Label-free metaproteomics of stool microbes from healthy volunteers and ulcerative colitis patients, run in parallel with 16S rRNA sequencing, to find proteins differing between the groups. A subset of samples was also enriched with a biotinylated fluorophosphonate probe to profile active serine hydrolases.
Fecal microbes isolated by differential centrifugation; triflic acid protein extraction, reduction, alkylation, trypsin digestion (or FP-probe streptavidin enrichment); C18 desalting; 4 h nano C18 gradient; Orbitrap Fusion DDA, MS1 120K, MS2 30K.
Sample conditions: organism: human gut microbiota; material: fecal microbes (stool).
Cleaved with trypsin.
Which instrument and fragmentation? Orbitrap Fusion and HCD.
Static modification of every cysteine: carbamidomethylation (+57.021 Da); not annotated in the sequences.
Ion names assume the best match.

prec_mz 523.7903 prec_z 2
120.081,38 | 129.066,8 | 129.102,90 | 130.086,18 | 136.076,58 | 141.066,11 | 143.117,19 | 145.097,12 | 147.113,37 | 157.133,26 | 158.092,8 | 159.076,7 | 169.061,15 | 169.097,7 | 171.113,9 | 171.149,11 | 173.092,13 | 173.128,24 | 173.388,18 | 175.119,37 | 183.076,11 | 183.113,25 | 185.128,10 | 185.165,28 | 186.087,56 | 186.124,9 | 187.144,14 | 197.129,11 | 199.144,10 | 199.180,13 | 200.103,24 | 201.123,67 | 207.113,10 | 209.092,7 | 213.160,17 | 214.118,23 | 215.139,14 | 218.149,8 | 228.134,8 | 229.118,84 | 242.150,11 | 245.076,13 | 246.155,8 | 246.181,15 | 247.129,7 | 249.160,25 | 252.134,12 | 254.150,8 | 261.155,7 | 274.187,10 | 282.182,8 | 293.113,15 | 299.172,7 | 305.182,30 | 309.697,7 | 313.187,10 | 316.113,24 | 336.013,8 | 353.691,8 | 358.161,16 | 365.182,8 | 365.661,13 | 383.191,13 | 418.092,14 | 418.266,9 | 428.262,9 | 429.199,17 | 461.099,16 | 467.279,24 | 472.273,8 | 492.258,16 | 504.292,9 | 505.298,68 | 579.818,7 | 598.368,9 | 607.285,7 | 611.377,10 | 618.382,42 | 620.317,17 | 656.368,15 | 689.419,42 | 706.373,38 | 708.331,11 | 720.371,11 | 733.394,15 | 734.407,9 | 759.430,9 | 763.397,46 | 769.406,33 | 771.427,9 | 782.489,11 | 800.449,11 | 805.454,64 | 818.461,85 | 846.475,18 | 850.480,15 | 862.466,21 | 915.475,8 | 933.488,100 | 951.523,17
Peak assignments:
- 147.113: y1
- 218.149: y2
- 305.182: y3
- 418.266: y4
- 505.298: y5
- 618.382: y6
- 309.697: y6^2
- 689.419: y7
- 818.461: y8
- 933.488: y9
- 229.118: b2
- 358.161: b3
- 429.199: b4
- 129.102: y1-H2O
- 130.086: y1-NH3
- 800.449: y8-H2O
- 915.475: y9-H2O
- 201.123: a2
- 316.113: internal DEA
Top hit: IDEAISLSAK (0.99)
Mass error: +0.5 ppm
Bond coverage: 9 of 9
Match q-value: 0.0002